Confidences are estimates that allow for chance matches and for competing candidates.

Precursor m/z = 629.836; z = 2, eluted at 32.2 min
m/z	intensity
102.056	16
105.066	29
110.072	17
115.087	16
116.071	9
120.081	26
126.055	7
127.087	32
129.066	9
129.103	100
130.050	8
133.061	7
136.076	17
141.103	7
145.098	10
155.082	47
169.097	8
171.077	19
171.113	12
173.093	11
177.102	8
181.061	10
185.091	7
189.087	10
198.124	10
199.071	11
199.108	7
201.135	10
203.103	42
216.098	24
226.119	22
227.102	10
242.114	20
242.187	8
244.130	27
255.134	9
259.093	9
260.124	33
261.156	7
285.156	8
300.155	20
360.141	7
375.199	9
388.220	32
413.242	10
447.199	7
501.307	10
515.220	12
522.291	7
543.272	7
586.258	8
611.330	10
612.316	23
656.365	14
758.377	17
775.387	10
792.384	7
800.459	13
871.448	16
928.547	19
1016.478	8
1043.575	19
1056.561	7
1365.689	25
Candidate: SQDKGIEIKGPS
Confidence: high, 99%
Mods: none
Theoretical neutral mass: 1257.6565 Da
Explained intensity: 32%
Bonds covered: 7 of 11
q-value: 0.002
Organism: Homo sapiens
Order not fixed by the main ion series: S1-Q2, G5-E7, P11-S12
What each peak is: imm(E) = 102.056 | y2-H2O = 185.091 | b2-NH3 = 199.071 | y2 = 203.103 | b2 = 216.098 | y3-H2O = 242.114 | y3 = 260.124 | GIE internal = 300.155 | y4 = 388.220 | GIEI internal = 413.242 | y5 = 501.307 | y10^2 = 522.291 | b7 = 758.377 | y8 = 800.459 | b8 = 871.448 | y9 = 928.547 | y10 = 1043.575 | b10 = 1056.561

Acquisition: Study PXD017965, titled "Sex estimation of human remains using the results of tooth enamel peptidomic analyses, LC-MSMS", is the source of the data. The sample originates from Homo sapiens. The study tests whether LC-MS/MS peptidomics of tooth enamel can estimate the sex of human remains by detecting X- and Y-chromosome amelogenin peptides. Teeth from 23 individuals of different archaeological age, preservation state and tooth generation (deciduous and permanent) were acid-etched and analysed. Two teeth were etched three times in succession; the others were etched once. Recorded for this sample: material: tooth enamel (archaeological remains). Prep note: protease digestion skipped. The measurements were made on Q Exactive.